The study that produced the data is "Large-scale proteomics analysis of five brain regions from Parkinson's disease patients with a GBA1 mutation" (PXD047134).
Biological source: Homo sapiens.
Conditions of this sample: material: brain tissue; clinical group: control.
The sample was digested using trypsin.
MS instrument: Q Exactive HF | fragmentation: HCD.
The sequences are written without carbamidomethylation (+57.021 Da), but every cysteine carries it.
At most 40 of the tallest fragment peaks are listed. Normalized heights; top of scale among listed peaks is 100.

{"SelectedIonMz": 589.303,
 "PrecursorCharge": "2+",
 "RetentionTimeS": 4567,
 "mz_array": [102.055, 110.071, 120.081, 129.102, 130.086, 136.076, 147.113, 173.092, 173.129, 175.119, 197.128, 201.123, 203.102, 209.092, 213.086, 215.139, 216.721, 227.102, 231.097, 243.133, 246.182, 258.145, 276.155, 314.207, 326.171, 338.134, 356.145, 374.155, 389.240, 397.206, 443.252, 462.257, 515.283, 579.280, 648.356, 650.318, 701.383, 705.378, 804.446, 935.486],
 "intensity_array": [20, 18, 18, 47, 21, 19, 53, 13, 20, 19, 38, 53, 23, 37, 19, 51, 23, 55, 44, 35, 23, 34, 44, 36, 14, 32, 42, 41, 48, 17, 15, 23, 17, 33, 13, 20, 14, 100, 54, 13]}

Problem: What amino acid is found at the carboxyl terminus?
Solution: K, lysine.

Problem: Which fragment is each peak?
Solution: {"immonium E": 102.055, "y1-H2O": 129.102, "y1-NH3": 130.086, "y1": 147.113, "b2-H2O": 227.102, "y2": 246.182, "b3-H2O": 356.145, "b3": 374.155, "y4": 462.257, "y6": 648.356, "y7": 705.378, "y8": 804.446}

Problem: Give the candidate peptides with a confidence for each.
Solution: (ac)-TTEVGSVSEVK (99%)

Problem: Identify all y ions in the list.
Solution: y1, y2, y4, y6, y7 and y8.

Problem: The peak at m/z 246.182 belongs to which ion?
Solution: It is y2 at m/z 246.182: the last 2 residues (VK), charge 1+.

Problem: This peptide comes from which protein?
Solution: Band 4.1-like protein 2 (EPB41L2, O43491), residues 2 to 12.